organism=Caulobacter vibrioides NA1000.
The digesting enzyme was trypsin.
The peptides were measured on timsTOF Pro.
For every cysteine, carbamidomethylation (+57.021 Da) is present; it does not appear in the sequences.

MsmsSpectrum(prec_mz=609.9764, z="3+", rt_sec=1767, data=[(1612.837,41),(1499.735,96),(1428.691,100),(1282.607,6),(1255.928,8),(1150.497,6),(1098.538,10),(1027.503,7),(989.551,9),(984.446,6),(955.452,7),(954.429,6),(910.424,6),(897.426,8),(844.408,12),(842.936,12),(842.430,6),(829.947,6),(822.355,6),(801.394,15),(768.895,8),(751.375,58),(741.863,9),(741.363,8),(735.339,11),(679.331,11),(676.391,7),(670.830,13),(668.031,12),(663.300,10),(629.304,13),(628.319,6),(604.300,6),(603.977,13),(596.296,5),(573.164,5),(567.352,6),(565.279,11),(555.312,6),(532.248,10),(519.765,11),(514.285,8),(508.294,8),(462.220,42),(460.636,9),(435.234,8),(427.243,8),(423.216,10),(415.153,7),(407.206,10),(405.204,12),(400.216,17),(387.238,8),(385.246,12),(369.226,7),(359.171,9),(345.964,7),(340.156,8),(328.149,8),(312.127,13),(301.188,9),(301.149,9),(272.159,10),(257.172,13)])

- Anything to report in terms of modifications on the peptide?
  Yes; deamidation on Q13.

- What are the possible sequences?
  GSALAAVEGRDPQ[Deamidated]IGEEK [95%]

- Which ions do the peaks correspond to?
  272.159 is internal SAL | 400.216 is b5 | 405.204 is y3 | 462.220 is y4 | 565.279 is y10^2 | 603.977 is prec-H2O^3 | 604.300 is prec-NH3^3 | 670.830 is y12-NH3^2 | 679.331 is y12^2 | 741.363 is y14-H2O^2 | 741.863 is y14-NH3^2 | 801.394 is y7 | 842.430 is y16^2 | 842.936 is y16^2 iso1 | 1027.503 is b11 | 1428.691 is y13 | 1499.735 is y14 | 1612.837 is y15

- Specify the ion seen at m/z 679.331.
  That's y12^2 at m/z 679.331, in other words the last 12 residues (VEGRDPQIGEEK), charge 2+.

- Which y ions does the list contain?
  y3, y4, y7, y10, y12, y13, y14, y15 and y16.

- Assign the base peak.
  The signal at m/z 1428.691 is annotated y13: the last 13 residues (AVEGRDPQIGEEK), charge 1+.

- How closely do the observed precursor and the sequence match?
  The error is +3.5 ppm relative to the theoretical m/z of 609.9743.